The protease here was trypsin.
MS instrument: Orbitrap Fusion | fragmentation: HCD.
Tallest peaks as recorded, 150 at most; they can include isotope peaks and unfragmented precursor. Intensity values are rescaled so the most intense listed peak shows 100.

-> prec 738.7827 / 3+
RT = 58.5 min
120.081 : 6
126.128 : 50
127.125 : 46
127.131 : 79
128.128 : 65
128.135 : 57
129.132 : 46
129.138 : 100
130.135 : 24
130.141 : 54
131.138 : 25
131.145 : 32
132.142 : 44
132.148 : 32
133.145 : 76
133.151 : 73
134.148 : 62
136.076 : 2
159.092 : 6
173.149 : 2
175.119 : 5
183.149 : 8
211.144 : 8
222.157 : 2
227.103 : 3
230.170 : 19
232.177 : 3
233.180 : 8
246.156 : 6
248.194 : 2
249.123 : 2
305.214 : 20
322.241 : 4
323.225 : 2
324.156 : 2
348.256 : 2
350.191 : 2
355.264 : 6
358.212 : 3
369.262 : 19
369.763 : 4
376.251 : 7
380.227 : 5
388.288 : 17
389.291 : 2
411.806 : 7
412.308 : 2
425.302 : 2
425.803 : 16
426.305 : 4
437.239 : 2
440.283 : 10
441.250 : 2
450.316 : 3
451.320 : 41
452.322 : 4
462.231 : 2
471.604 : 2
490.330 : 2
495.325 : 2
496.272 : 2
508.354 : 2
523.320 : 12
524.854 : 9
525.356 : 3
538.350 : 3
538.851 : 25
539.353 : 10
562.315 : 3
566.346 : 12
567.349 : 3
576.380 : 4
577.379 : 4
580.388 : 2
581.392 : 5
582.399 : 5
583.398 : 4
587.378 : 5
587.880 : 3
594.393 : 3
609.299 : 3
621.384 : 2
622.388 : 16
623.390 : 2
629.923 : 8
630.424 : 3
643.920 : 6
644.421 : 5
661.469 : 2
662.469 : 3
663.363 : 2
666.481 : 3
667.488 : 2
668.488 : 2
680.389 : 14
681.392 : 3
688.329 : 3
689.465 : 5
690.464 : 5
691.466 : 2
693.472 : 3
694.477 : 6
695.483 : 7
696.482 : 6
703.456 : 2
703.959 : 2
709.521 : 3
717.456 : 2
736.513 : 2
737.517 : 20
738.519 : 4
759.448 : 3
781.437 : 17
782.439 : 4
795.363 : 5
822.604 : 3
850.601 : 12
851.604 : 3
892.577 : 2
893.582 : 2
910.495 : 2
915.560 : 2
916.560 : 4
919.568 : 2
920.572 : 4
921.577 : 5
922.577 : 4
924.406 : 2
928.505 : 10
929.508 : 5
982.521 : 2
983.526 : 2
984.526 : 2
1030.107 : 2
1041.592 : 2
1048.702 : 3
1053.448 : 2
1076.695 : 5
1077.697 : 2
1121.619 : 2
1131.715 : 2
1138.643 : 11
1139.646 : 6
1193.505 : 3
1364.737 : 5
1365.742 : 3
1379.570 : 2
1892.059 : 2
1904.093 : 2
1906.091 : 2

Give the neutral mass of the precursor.
It comes to 2213.326 Da, via (m/z − 1.00728) × 3.

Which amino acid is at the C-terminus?
That is lysine (K).

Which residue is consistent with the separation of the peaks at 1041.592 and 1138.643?
Gap 97.051: proline (P), residue mass 97.053.

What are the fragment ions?
120.08 [immonium F], 126.13 [tag reporter], 127.13 [tag reporter], 127.13 [tag reporter], 128.13 [tag reporter], 128.14 [tag reporter], 129.13 [tag reporter], 129.14 [tag reporter], 130.14 [tag reporter], 130.14 [tag reporter], 131.14 [tag reporter], 131.15 [tag reporter], 132.14 [tag reporter], 132.15 [tag reporter], 133.15 [tag reporter], 133.15 [tag reporter], 134.15 [tag reporter], 305.21 [whole tag], 324.16 [PEP internal], 358.21 [PLF internal], 369.26 [b1++], 369.76 [b1++ isotope], 425.80 [b2++], 426.31 [b2++ isotope], 437.24 [LPEP internal], 451.32 [y1], 452.32 [y1 isotope], 538.85 [b4++], 539.35 [b4++ isotope], 566.35 [y2], 567.35 [y2 isotope], 587.38 [b5++], 587.88 [b5++ isotope], 643.92 [b6++], 644.42 [b6++ isotope], 663.36 [y3-NH3], 680.39 [y3], 681.39 [y3 isotope], 688.33 [PLFTND internal], 709.52 [a1], 717.46 [b7++], 781.44 [y4], 782.44 [y4 isotope], 822.60 [a2], 850.60 [b2], 851.60 [b2 isotope], 910.50 [y5-H2O], 928.51 [y5], 929.51 [y5 isotope], 1041.59 [y6], 1048.70 [a4], 1076.70 [b4], 1077.70 [b4 isotope], 1121.62 [y7-NH3], 1138.64 [y7], 1139.65 [y7 isotope], 1364.74 [y9], 1365.74 [y9 isotope]

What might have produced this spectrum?
1. (+304.21)-K(+304.21)LPEPLFTNDK(+304.21) (confidence 99%)

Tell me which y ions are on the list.
y1, y2, y3, y4, y5, y6, y7 and y9.

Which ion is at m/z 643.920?
The peak at m/z 643.920 comes from b6++, that is, the first 6 residues (KLPEPL), charge 2+.